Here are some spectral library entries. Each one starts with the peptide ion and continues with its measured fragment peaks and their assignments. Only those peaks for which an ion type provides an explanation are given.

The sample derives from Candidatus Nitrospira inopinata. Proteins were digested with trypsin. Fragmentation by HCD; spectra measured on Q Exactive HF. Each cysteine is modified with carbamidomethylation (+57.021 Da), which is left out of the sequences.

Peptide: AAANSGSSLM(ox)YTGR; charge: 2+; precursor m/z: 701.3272
[115.087, 45] [a2];
[143.082, 100] [b2];
[175.119, 26] [y1];
[214.119, 28] [b3];
[232.140, 27] [y2];
[273.120, 11] [int ANS];
[333.188, 27] [y3];
[398.170, 9] [b5-NH3];
[415.193, 13] [b5];
[496.252, 43] [y4];
[528.744, 11] [y10-H2O 2+];
[579.289, 16] [y5-CH4SO];
[643.290, 39] [y5];
[692.376, 18] [y6-CH4SO];
[756.375, 19] [y6];
[779.408, 24] [y7-CH4SO];
[843.404, 40] [y7];
[866.438, 21] [y8-CH4SO];
[923.458, 49] [y9-CH4SO];
[930.437, 27] [y8];
[987.459, 68] [y9];
[1010.492, 40] [y10-CH4SO];
[1074.488, 41] [y10];
[1124.536, 19] [y11-CH4SO];
[1171.507, 13] [y11-NH3];
[1188.528, 24] [y11];
[1242.544, 9] [y12-NH3]
ID confidence: 0.99

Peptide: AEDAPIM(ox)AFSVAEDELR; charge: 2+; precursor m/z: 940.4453
[169.098, 7] [int AP];
[173.093, 16] [a2];
[175.119, 24] [y1];
[183.150, 52] [int PI-CO];
[201.087, 28] [b2];
[211.145, 27] [int PI];
[219.080, 10] [int M(ox)A];
[245.078, 6] [int ED];
[282.182, 4] [int API];
[284.125, 7] [int DAP];
[288.204, 22] [y2];
[298.104, 6] [b3-H2O];
[316.115, 85] [b3];
[358.180, 49] [int PIM(ox)];
[359.157, 11] [a4];
[366.149, 7] [int M(ox)AF];
[387.152, 17] [b4];
[413.168, 4] [int EDAP];
[417.247, 24] [y3];
[429.218, 31] [int APIM(ox)];
[484.204, 13] [b5];
[532.274, 18] [y4];
[576.286, 12] [int PIM(ox)AF];
[597.294, 6] [b6];
[610.302, 4] [y11-CH4SO 2+];
[642.303, 4] [y11 2+];
[661.316, 18] [y5];
[663.319, 5] [int PIM(ox)AFS];
[715.372, 24] [y13-CH4SO 2+];
[732.354, 62] [y6];
[738.366, 4] [y13-H2O 2+];
[747.370, 61] [y13 2+];
[751.360, 4] [b8-CH4SO];
[782.889, 15] [y14 2+];
[831.423, 31] [y7];
[908.443, 9] [precursor-CH4SO 2+];
[918.454, 100] [y8];
[1065.523, 89] [y9];
[1136.561, 94] [y10];
[1219.598, 56] [y11-CH4SO];
[1283.597, 55] [y11];
[1332.682, 14] [y12-CH4SO];
[1396.681, 13] [y12];
[1429.736, 66] [y13-CH4SO];
[1493.733, 44] [y13]
ID confidence: 0.99

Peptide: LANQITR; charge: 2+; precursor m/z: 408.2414
[74.061, 1] [imm(T)];
[84.045, 3] [imm(Q-NH3)];
[86.097, 100] [imm(L/I)];
[87.056, 6] [imm(N)];
[101.072, 4] [imm(Q)];
[157.134, 39] [a2];
[158.092, 2] [y1-NH3];
[175.119, 15] [y1];
[185.129, 18] [b2];
[186.087, 2] [int AN];
[243.109, 6] [int NQ];
[259.140, 2] [y2-NH3];
[276.167, 11] [y2];
[299.171, 2] [b3];
[314.146, 2] [int ANQ];
[316.180, 2] [y5 2+];
[372.224, 2] [y3-NH3];
[389.251, 12] [y3];
[500.283, 2] [y4-NH3];
[517.310, 10] [y4];
[614.327, 7] [y5-NH3];
[631.354, 40] [y5];
[685.364, 4] [y6-NH3];
[702.391, 23] [y6]
ID confidence: 0.99